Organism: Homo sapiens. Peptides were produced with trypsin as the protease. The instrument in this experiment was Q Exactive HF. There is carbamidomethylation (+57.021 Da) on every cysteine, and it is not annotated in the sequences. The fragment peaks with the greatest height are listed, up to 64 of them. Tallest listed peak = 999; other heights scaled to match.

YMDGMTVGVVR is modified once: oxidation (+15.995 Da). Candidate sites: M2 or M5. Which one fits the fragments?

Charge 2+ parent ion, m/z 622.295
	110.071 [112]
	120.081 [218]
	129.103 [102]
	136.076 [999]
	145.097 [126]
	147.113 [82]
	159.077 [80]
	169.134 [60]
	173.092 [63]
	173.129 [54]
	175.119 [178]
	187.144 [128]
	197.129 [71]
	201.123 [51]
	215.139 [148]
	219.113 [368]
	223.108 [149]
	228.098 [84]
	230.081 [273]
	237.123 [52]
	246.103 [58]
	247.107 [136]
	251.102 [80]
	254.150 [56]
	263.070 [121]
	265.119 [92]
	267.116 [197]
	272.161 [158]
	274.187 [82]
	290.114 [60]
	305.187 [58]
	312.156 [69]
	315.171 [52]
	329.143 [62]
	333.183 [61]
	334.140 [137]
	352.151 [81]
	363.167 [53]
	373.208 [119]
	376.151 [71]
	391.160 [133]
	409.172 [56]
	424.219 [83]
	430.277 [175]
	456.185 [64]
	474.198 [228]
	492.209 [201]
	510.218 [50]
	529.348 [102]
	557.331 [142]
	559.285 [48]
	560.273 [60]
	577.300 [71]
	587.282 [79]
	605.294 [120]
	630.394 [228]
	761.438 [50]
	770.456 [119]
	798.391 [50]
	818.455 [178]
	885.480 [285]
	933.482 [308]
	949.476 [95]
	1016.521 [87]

Localization to M2 is in line with y7 at 761.438, y8 at 818.455 and y9 at 933.482; localization to M5 is not. site: M2 | peptide: YM[+15.9949]DGMTVGVVR.

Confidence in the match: high
Ion assignments: y1 at 175.119; y2 at 274.187; y4 at 430.277; y5 at 529.348; y6 at 630.394; y7 at 761.438; y8 at 818.455; y9 at 933.482; y10-CH4SO at 1016.521; b2-CH4SO at 247.107; Y immonium at 136.076